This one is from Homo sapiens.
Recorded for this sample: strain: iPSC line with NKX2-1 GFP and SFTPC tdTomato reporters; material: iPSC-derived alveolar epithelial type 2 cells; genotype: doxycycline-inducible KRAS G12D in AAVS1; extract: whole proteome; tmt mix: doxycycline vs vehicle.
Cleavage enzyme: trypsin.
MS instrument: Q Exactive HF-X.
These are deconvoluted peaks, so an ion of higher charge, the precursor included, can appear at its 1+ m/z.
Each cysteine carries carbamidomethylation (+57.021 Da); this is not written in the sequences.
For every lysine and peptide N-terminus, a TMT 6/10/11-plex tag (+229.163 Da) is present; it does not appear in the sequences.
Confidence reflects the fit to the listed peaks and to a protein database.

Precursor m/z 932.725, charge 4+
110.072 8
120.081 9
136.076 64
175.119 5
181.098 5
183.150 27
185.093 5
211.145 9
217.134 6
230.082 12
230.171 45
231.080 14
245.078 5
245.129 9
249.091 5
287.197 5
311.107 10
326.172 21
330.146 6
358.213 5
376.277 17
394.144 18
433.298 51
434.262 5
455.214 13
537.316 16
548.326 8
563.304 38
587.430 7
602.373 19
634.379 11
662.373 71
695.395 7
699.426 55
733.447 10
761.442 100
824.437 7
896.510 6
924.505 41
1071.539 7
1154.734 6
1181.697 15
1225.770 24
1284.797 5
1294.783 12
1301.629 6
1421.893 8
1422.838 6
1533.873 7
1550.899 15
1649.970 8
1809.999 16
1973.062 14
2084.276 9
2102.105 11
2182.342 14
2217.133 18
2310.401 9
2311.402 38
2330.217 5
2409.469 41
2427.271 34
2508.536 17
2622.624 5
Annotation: y1 +K (376.277), y2 +G (433.298), y3 +D (548.326), y4 +F (695.395), y5 +E (824.437), y6 +K (1181.697), y7 +L (1294.783), y8 +Q (1422.838), y9 +Q (1550.899), y10 +V (1649.970), y11 +C (1809.999), y12 +Y (1973.062), y13 +E (2102.105), y14 +D (2217.133), y15 +I (2330.217), y16 +P (2427.271), b2 +GF (434.262), b3 +E (563.304), b4 +V (662.373), b5 +V (761.442), b6 +Y (924.505), b7 +M[Oxidation] (1071.539), b9 +TE (1301.629), y9-NH3 (1533.873), a4 (634.379), a5 (733.447), a6 (896.510), internal PI-CO (183.150), internal PI (211.145), internal M[Oxidation]T-H2O (231.080), internal DE (245.078), internal M[Oxidation]T (249.091), internal YM[Oxidation] (311.107), internal PID (326.172), internal EPID (455.214), F immonium (120.081), Y immonium (136.076), intact tag (230.171)
Hits: {"GFEVVYM[Oxidation]TEPIDEYCVQQLKEFDGK": "99%"}
Mods: oxidation on M7; Chemical formula: C160[13C]12H262N33[15N]3O51S2; Calculated monoisotopic mass: 3726.8770 Da; Cleavages seen: 22 of 24; Precursor neutral mass: 3726.871 Da; Order not fixed by the main ion series: G1-F2, T8-E9